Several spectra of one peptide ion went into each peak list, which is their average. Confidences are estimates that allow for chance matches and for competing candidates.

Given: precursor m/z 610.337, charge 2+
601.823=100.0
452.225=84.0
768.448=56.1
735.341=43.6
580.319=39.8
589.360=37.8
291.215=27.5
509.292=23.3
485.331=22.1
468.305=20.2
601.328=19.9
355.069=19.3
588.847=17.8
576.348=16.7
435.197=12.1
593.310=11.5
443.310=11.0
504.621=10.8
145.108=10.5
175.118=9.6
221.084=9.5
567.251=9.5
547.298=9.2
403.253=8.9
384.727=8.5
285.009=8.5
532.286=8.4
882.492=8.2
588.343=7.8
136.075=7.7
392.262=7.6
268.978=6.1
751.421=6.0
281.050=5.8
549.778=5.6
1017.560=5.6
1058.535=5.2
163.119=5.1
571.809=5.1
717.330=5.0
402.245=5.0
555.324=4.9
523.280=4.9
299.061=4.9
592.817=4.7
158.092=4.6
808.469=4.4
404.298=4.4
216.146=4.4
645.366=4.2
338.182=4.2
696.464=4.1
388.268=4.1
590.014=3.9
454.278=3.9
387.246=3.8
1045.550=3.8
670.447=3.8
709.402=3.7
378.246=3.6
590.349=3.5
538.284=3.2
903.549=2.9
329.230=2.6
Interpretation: [iTRAQ4plex]-ALRPADNYR [0.99]
Elemental formula: C50[13C]3H86N17[15N]O15
Intensity explained: 54%
Peak labels:
- y1, 175.118
- y2, 338.182
- y3, 452.225
- y4, 567.251
- y6, 735.341
- b1, 216.146
- b2, 329.230
- b3, 485.331
- b6, 768.448
- b6(2+), 384.727
- b7, 882.492
- b8, 1045.550
- b8(2+), 523.280
- y1-NH3, 158.092
- y3-NH3, 435.197
- y6-H2O, 717.330
- b3-NH3, 468.305
- b6-NH3, 751.421
- a8, 1017.560
- p-H2O(2+), 601.328
- p-NH3(2+), 601.823
- imm(Y), 136.075
- tag ion, 145.108

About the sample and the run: The sample was obtained from Plasmodium falciparum. Which fragmentation method? HCD.